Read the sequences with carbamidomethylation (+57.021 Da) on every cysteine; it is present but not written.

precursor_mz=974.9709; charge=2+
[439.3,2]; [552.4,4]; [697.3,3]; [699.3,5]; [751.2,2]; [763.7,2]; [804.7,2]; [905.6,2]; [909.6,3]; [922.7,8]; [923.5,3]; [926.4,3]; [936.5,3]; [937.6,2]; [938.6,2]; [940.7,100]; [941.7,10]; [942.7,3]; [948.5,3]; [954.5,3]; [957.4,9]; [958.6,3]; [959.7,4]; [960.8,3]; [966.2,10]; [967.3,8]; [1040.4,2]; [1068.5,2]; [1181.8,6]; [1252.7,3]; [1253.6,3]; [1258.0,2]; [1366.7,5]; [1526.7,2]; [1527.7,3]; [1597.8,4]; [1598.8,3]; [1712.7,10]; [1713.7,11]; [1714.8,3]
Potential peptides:
- HVDACNANTGPIFLTYR 0.99
Calculated monoisotopic mass: 1947.9261 Da
Intensity explained: 30%
Cleavages seen: 9 of 16
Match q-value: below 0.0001
Observed mass: 1947.927 Da
Peak identities:
  439.3 y3 +TYR
  552.4 y4 +L
  909.6 y7 +PIF
  1181.8 y10 +NTG
  1252.7 y11 +A
  1366.7 y12 +N
  1526.7 y13 +C
  1597.8 y14 +A
  1712.7 y15 +D
  697.3 b6
  1040.4 b10
  948.5 y8-H2O
  751.2 b7-NH3
  966.2 precursor-H2O^2
  1253.6 y11 13C
  1527.7 y13 13C
  1598.8 y14 13C
  1713.7 y15 13C

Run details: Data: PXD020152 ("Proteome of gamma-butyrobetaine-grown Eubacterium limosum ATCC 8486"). Sampled organism(s): Eubacterium limosum. Sample conditions: strain: ATCC 8486; genome: CP019962.1; material: cells; treatment: gamma-butyrobetaine as growth substrate; dose: 50 mM; medium: defined anaerobic low salt medium. The protease here was trypsin. Instrument for these spectra: Orbitrap Fusion. The fragment scans are low resolution (about ±0.5 m/z).